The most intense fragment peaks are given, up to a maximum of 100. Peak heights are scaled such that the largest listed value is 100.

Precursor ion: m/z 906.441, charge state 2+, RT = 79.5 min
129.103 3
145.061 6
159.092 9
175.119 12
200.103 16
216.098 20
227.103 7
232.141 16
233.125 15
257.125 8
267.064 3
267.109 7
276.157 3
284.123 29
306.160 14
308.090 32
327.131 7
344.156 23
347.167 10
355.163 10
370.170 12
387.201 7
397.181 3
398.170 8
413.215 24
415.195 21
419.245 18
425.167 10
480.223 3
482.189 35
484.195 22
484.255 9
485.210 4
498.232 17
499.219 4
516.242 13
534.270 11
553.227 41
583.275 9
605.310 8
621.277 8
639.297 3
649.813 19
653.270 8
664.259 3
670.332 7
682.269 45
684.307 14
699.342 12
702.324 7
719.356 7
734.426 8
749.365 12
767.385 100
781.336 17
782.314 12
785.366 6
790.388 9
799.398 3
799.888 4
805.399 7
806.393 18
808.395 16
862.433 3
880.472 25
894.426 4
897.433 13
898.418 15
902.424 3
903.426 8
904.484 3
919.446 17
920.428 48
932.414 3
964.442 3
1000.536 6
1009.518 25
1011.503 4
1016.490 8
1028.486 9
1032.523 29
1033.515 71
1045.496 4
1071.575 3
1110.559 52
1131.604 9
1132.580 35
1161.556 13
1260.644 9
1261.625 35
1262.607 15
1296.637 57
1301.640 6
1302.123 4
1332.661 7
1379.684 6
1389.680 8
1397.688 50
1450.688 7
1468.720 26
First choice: SGAQATWTELPWAHEK
How sure: confident, 99%
Next best: none in contention
Modifications: none
Bonds covered: 13 of 15
Taxon: Oryctolagus cuniculus
Residues the ladder does not order: S1-G2, E15-K16
What each peak is:
| m/z | ion |
|---|---|
| 129.103 | y1-H2O |
| 145.061 | b2 |
| 159.092 | immonium W |
| 200.103 | int(AQ) |
| 216.098 | b3 |
| 257.125 | int(GAQ) |
| 267.109 | int(HE) |
| 276.157 | y2 |
| 327.131 | b4-NH3 |
| 344.156 | b4 |
| 387.201 | a5 |
| 397.181 | b5-H2O |
| 398.170 | b5-NH3 |
| 413.215 | y3 |
| 415.195 | b5 |
| 484.255 | y4 |
| 498.232 | b6-H2O |
| 499.219 | b6-NH3 |
| 516.242 | b6 |
| 621.277 | int(PWAHE) |
| 670.332 | y5 |
| 684.307 | b7-H2O |
| 699.342 | y11^2+ |
| 702.324 | b7 |
| 749.365 | y6-H2O |
| 767.385 | y6 |
| 785.366 | b8-H2O |
| 790.388 | y13-NH3^2+ |
| 880.472 | y7 |
| 897.433 | prec-H2O^2+ |
| 932.414 | b9 |
| 1009.518 | y8 |
| 1045.496 | b10 |
| 1110.559 | y9 |
| 1296.637 | y10 |
| 1379.684 | y11-H2O |
| 1397.688 | y11 |
| 1468.720 | y12 |

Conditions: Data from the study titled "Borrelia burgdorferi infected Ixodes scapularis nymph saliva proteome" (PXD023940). The sample: organism: Ixodes scapularis; material: saliva. The digesting enzyme was trypsin. What were the spectra measured on? Q Exactive.